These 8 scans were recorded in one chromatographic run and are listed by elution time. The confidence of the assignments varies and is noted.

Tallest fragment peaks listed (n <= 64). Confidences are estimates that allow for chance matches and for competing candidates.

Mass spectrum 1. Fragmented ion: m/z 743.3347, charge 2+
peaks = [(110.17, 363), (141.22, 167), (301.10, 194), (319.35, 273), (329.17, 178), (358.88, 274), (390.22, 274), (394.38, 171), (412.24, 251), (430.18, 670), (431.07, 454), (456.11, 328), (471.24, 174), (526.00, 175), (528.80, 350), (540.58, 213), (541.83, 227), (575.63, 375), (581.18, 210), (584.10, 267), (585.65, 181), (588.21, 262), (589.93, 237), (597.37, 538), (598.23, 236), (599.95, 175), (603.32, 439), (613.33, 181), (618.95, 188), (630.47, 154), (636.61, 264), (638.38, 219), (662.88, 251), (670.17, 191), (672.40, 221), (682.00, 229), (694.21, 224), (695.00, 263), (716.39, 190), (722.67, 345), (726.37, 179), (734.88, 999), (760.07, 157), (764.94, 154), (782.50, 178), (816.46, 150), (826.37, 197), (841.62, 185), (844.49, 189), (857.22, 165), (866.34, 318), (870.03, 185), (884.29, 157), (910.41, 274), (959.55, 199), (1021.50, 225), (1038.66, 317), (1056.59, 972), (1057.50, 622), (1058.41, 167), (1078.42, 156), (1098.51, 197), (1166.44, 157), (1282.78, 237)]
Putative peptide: EYHPDKNPN[Deamidated]AGDK (prob. 0.90)
Mods: deamidation on N9 | Molecular formula: C63H92N18O24 | Mass error: +1.1 ppm | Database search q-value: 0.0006 | Organism: Homo sapiens
What each peak is: 319.35 -> y3, 390.22 -> y4, 716.39 -> y7, 358.88 -> y7 2+, 844.49 -> y8, 959.55 -> y9, 1056.59 -> y10, 528.80 -> y10 2+, 597.37 -> y11 2+, 430.18 -> b3, 884.29 -> b7, 301.10 -> y3-H2O, 826.37 -> y8-H2O, 412.24 -> b3-H2O, 866.34 -> b7-H2O, 1078.42 -> b9-H2O, 110.17 -> H immonium, 1057.50 -> y10 isotope

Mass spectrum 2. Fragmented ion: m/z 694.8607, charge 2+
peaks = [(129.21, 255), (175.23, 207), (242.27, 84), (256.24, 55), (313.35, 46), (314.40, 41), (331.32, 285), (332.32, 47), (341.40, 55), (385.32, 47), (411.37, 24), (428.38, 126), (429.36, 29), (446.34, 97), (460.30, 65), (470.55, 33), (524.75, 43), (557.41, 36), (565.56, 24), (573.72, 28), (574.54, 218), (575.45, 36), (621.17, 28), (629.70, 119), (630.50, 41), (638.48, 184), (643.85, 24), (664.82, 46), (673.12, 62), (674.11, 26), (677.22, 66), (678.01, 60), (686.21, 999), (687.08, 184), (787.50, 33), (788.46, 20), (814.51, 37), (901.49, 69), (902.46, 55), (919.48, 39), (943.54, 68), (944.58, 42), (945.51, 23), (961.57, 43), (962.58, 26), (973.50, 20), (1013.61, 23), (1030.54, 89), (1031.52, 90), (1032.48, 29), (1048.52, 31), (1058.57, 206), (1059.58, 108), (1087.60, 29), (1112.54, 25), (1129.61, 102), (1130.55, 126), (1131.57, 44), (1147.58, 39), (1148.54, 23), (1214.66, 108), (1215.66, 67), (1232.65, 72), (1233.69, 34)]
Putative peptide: IKVENTEEN[Deamidated]RR (prob. 0.99)
Mods: deamidation on N9 | Molecular formula: C56H97N19O22 | Mass error: +0.9 ppm | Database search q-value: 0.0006 | Organism: Homo sapiens
What each peak is: 175.23 -> y1, 331.32 -> y2, 446.34 -> y3, 919.48 -> y7, 460.30 -> y7 2+, 1048.52 -> y8, 1147.58 -> y9, 574.54 -> y9 2+, 638.48 -> y10 2+, 242.27 -> b2, 341.40 -> b3, 814.51 -> b7, 943.54 -> b8, 1058.57 -> b9, 1214.66 -> b10, 428.38 -> y3-H2O, 557.41 -> y4-H2O, 787.50 -> y6-H2O, 901.49 -> y7-H2O, 1031.52 -> y8-NH3, 1129.61 -> y9-H2O, 1130.55 -> y9-NH3, 1030.54 -> y8-H2O or a9, 686.21 -> prec-H2O 2+, 944.58 -> b8 isotope, 1032.48 -> y8-NH3 isotope, 1059.58 -> b9 isotope, 1131.57 -> y9-NH3 isotope, 1148.54 -> y9 isotope, 1215.66 -> b10 isotope

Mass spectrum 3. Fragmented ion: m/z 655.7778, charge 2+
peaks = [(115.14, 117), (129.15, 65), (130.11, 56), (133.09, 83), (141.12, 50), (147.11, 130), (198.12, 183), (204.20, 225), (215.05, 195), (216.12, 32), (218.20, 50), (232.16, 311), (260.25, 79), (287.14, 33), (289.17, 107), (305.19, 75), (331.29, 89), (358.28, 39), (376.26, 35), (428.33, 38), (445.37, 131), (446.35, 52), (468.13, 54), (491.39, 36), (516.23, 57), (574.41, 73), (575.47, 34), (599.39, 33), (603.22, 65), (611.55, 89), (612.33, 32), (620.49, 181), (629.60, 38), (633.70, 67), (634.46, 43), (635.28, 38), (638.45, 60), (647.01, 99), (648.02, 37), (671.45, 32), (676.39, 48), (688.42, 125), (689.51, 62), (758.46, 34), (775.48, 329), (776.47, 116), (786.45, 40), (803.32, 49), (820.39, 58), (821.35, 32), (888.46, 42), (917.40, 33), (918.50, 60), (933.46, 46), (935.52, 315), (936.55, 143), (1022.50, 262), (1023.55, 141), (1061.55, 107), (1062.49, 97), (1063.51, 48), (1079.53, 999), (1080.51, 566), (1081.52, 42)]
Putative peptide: AC[Carbamidomethyl]GSC[Carbamidomethyl]SNENALK (prob. 0.99)
Mods: carbamidomethylation on C2 and carbamidomethylation on C5 | Molecular formula: C49H83N17O21S2 | Mass error: +1.5 ppm | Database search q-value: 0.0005 | Organism: Homo sapiens
What each peak is: 147.11 -> y1, 260.25 -> y2, 331.29 -> y3, 445.37 -> y4, 574.41 -> y5, 688.42 -> y6, 775.48 -> y7, 935.52 -> y8, 1022.50 -> y9, 1079.53 -> y10, 620.49 -> y11 2+, 232.16 -> b2, 289.17 -> b3, 376.26 -> b4, 129.15 -> y1-H2O, 428.33 -> y4-NH3, 671.45 -> y6-NH3, 758.46 -> y7-NH3, 917.40 -> y8-H2O, 918.50 -> y8-NH3, 1061.55 -> y10-H2O, 611.55 -> y11-H2O 2+, 358.28 -> b4-H2O, 204.20 -> a2, 647.01 -> prec-H2O 2+, 446.35 -> y4 isotope, 575.47 -> y5 isotope, 689.51 -> y6 isotope, 776.47 -> y7 isotope, 936.55 -> y8 isotope, 1023.55 -> y9 isotope, 1080.51 -> y10 isotope

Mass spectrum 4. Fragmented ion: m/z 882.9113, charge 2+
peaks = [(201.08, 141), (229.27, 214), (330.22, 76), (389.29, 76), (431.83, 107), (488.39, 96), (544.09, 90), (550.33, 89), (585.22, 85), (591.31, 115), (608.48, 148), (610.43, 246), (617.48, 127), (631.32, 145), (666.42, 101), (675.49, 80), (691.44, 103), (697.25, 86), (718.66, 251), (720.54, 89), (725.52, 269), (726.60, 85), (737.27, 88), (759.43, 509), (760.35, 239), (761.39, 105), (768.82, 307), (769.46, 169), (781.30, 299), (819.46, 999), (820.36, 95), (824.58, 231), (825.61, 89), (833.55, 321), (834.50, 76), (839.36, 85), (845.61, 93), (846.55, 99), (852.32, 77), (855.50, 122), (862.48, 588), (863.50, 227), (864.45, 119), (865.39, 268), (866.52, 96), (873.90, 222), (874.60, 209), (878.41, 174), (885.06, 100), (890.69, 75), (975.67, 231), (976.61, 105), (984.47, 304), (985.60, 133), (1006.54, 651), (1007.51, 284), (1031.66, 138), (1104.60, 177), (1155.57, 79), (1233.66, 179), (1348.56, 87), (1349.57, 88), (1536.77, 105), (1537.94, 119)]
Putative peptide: VETSDEEIHDLH[Carbamidomethyl]QR (prob. 0.70)
What each peak is: 610.43 -> y4, 725.52 -> y5, 862.48 -> y6, 975.67 -> y7, 488.39 -> y7 2+, 1104.60 -> y8, 1233.66 -> y9, 617.48 -> y9 2+, 1348.56 -> y10, 718.66 -> y11 2+, 1536.77 -> y12, 768.82 -> y12 2+, 833.55 -> y13 2+, 229.27 -> b2, 330.22 -> b3, 1155.57 -> b10, 608.48 -> y9-H2O 2+, 824.58 -> y13-H2O 2+, 389.29 -> a4, 873.90 -> prec-H2O 2+, 726.60 -> y5 isotope, 863.50 -> y6 isotope, 976.61 -> y7 isotope, 1349.57 -> y10 isotope, 1537.94 -> y12 isotope

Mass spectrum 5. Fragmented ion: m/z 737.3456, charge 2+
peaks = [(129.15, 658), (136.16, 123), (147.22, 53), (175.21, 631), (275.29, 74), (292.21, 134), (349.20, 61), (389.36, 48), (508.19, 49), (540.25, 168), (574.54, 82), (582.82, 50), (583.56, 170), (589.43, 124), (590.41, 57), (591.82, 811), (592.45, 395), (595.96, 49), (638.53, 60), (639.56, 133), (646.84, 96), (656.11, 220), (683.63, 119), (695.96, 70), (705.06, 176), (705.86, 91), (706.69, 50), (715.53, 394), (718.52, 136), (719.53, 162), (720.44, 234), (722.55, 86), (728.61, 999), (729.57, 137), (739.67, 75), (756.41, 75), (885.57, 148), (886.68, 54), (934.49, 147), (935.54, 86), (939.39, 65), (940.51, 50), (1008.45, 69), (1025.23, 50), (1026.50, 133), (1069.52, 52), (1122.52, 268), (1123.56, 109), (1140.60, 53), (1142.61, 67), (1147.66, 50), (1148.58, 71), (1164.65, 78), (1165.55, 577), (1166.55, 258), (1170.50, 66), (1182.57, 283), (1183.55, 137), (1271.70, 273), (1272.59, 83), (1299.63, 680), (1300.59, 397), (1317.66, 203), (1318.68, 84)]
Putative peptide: YKPESEELTAER plus a sodium ion in place of a proton (+21.982 Da), site not determined (prob. 0.90)
Organism: Homo sapiens
What each peak is: 175.21 -> y1, 589.43 -> y5, 718.52 -> y6, 934.49 -> y8, 1182.57 -> y10, 591.82 -> y10 2+, 656.11 -> y11 2+, 292.21 -> b2, 389.36 -> b3, 540.25 -> b4, 756.41 -> b6, 1170.50 -> b10, 1299.63 -> b11, 1164.65 -> y10-H2O, 1165.55 -> y10-NH3, 582.82 -> y10-H2O 2+, 646.84 -> y11-H2O 2+, 275.29 -> b2-NH3, 1142.61 -> a10, 728.61 -> prec-H2O 2+, 590.41 -> y5 isotope, 935.54 -> y8 isotope, 1166.55 -> y10-NH3 isotope, 1183.55 -> y10 isotope, 1300.59 -> b11 isotope

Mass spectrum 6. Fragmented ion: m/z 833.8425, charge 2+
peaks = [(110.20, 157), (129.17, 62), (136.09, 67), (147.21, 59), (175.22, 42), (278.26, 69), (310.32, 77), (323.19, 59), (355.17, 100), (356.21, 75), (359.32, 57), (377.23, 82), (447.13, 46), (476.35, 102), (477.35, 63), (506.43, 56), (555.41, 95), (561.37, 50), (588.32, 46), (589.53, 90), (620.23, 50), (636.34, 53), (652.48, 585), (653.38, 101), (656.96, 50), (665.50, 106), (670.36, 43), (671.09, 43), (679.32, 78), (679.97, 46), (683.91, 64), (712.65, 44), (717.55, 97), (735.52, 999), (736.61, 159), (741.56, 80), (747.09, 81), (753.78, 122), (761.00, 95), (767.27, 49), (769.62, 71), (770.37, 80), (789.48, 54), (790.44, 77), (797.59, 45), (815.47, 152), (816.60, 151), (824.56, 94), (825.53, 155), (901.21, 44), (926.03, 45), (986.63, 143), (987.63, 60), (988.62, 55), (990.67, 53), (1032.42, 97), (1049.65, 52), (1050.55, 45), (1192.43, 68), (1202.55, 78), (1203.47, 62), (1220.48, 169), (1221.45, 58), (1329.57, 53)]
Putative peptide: NADGTIC[Carbamidomethyl]YDSTHYK with a sodium ion in place of a proton (+21.982 Da); the site is not settled (prob. 0.25)
What each peak is: 147.21 -> y1, 310.32 -> y2, 447.13 -> y3, 683.91 -> y11 2+, 741.56 -> y12 2+, 1032.42 -> b9, 1220.48 -> b11, 761.00 -> b13 2+, 129.17 -> y1-H2O, 555.41 -> b6-NH3, 1202.55 -> b11-H2O, 1192.43 -> a11, 1329.57 -> a12, 110.20 -> H immonium, 136.09 -> Y immonium, 1221.45 -> b11 isotope

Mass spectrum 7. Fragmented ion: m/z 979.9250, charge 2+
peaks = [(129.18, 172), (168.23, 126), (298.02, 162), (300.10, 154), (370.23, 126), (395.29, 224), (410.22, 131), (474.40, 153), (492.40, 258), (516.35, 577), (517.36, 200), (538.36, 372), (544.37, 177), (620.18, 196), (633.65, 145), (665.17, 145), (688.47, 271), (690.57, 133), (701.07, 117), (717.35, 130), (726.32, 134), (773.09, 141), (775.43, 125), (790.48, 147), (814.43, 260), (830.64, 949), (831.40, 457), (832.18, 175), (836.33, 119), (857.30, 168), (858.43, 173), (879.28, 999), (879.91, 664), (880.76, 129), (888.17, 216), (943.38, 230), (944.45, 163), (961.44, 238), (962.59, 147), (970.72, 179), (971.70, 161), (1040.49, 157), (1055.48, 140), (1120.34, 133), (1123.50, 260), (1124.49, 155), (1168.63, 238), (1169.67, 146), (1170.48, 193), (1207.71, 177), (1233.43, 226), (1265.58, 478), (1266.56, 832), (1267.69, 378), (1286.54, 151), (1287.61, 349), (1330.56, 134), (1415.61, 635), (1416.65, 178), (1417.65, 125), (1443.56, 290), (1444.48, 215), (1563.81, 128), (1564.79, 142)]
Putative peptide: AIDEDC[Carbamidomethyl]SQYEPIPGSQK and a sodium ion in place of a proton (+21.982 Da), position not fixed by the fragments (prob. 0.90)
Organism: Homo sapiens
What each peak is: 516.35 -> y5, 726.32 -> y7, 1040.49 -> y9, 1168.63 -> y10, 1415.61 -> y12, 830.64 -> y14 2+, 300.10 -> b3, 544.37 -> b5, 1233.43 -> b10, 1330.56 -> b11, 1443.56 -> b12, 517.36 -> y5 isotope, 1169.67 -> y10 isotope, 1416.65 -> y12 isotope, 1444.48 -> b12 isotope

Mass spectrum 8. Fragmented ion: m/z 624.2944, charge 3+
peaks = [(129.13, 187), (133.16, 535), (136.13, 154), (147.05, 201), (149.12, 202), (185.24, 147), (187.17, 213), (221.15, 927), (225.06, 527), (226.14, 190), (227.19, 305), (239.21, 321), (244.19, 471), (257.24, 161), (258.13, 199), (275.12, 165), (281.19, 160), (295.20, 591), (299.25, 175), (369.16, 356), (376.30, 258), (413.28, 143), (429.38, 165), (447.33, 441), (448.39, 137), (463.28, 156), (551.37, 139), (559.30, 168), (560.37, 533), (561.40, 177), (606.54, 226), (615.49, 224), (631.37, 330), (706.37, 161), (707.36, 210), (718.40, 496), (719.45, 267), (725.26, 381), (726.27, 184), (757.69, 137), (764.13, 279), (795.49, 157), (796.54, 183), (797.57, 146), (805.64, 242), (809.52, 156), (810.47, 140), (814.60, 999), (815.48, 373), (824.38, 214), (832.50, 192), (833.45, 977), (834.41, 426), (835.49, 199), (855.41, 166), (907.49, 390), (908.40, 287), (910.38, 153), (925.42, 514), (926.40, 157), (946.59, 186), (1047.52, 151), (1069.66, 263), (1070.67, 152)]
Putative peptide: DQTDDQVTIDSALATQK with a sodium ion in place of a proton (+21.982 Da); the site is not settled (prob. 0.90)
Organism: Homo sapiens
What each peak is: 147.05 -> y1, 275.12 -> y2, 376.30 -> y3, 447.33 -> y4, 560.37 -> y5, 631.37 -> y6, 718.40 -> y7, 833.45 -> y8, 946.59 -> y9, 1047.52 -> y10, 706.37 -> y13 2+, 764.13 -> y14 2+, 814.60 -> y15 2+, 244.19 -> b2, 725.26 -> b6, 824.38 -> b7, 925.42 -> b8, 463.28 -> b8 2+, 129.13 -> y1-H2O, 258.13 -> y2-NH3, 448.39 -> y4 isotope, 561.40 -> y5 isotope, 719.45 -> y7 isotope, 726.27 -> b6 isotope, 834.41 -> y8 isotope, 926.40 -> b8 isotope

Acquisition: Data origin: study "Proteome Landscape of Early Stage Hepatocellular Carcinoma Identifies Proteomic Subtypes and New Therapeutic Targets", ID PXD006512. Organism of origin: Homo sapiens. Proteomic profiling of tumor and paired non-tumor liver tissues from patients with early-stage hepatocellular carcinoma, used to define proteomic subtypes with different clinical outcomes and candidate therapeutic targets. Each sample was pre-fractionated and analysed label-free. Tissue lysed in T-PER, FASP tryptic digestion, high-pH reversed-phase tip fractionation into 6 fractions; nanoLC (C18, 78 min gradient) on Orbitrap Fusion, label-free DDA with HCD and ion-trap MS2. Cleaved with trypsin. MS2 spectra: HCD, acquired on Orbitrap Fusion. Fragments were measured at unit resolution, so match them within 0.5 m/z.